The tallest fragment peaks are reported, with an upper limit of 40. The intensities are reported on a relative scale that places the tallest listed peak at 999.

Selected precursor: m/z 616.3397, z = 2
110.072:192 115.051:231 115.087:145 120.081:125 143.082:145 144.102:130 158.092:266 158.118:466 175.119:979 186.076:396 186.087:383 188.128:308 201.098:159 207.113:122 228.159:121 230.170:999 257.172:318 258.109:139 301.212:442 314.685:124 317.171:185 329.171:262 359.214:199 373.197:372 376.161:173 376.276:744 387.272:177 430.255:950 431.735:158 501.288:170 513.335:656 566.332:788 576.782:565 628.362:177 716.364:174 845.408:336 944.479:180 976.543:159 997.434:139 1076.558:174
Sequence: [TMT6plex]-EK[Succinyl]EEVIR, probability 0.90
Modified residues: a TMT 6/10/11-plex tag on the N-terminus and succinylation on K2; Precursor error: -0.8 ppm; Intensity explained: 26%; Bond coverage: 5 of 6; Organism: Mus musculus; Precursor neutral mass: 1230.665 Da
Ions assigned:
110.072 192 none
115.051 231 none
115.087 145 none
120.081 125 none
143.082 145 none
144.102 130 none
158.092 266 y1-NH3
158.118 466 none
175.119 979 y1
186.076 396 none
186.087 383 none
188.128 308 none
201.098 159 none
207.113 122 none
228.159 121 none
230.170 999 whole tag
257.172 318 none
258.109 139 none
301.212 442 none
314.685 124 none
317.171 185 none
329.171 262 none
359.214 199 b1
373.197 372 none
376.161 173 none
376.276 744 none
387.272 177 y3
430.255 950 none
431.735 158 none
501.288 170 none
513.335 656 none
566.332 788 none
576.782 565 none
628.362 177 none
716.364 174 b3
845.408 336 b4
944.479 180 b5
976.543 159 none
997.434 139 none
1076.558 174 none

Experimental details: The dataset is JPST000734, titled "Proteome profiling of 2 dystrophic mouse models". The biological source of the sample is Mus musculus. Experimental condition: strain: C57BL/6 background; material: tibialis anterior muscle; health: mixed: healthy and Duchenne muscular dystrophy models; time: 16 weeks of age; multiplexed genotypes: wild type, mdx, mdx52 (3 mice each); fraction: IEF fraction 22. The digestion used trypsin. Fragmentation by HCD; spectra measured on Q Exactive.